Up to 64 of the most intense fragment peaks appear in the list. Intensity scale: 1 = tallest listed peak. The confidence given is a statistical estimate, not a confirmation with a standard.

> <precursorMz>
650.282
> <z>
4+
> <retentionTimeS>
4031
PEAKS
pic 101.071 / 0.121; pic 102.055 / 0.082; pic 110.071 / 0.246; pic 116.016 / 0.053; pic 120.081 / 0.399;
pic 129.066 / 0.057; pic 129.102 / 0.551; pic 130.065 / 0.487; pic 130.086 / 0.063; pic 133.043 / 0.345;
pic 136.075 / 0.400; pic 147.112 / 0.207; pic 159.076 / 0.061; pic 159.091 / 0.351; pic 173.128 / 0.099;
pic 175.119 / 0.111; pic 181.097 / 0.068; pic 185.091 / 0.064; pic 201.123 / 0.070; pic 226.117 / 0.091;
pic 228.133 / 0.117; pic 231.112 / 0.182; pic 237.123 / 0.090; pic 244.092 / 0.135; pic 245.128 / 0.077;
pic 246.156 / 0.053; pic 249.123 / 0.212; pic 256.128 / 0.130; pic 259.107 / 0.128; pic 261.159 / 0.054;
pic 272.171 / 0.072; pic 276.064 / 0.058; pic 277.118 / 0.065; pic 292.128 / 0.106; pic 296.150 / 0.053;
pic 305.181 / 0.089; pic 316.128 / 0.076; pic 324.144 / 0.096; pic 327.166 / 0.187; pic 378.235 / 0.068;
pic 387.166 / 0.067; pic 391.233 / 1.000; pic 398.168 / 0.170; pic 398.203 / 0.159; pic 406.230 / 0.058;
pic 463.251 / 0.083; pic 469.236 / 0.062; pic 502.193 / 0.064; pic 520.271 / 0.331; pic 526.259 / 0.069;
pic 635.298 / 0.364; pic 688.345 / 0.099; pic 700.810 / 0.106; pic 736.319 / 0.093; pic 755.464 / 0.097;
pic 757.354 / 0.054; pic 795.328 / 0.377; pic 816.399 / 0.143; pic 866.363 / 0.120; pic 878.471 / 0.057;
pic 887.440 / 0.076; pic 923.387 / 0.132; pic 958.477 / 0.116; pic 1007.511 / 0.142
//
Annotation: 102.055 a1, 120.081 immonium F, 129.102 y1-18, 130.086 y1-17, 133.043 immonium C(cam), 136.075 immonium Y, 147.112 y1, 159.091 immonium W, 244.092 int. GAD, 249.123 a2, 259.107 b2-18, 277.118 b2, 305.181 y3, 316.128 b3-18, 387.166 b4-18, 398.168 y8^2, 406.230 y4, 463.251 y5, 502.193 b5-18, 520.271 y6, 635.298 y7, 736.319 b12-18^2, 795.328 y8, 866.363 y9, 923.387 y10
Best match: EFGADC[Carbamidomethyl]KYKFENWGAC[Carbamidomethyl]DGGTGTK
Match probability: 0.90
Modifications: carbamidomethylation on C6 and carbamidomethylation on C16; Molecular formula: C112H160N30O38S2; Calculated monoisotopic mass: 2597.0951 Da; Matched intensity: 50%; Bonds covered: 10 of 22; From protein: Midkine (MDK, P21741); Protein positions: 79-101; Measured neutral mass: 2597.099 Da

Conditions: This one is from Homo sapiens. For digestion, trypsin was used. Fragmentation was done with HCD.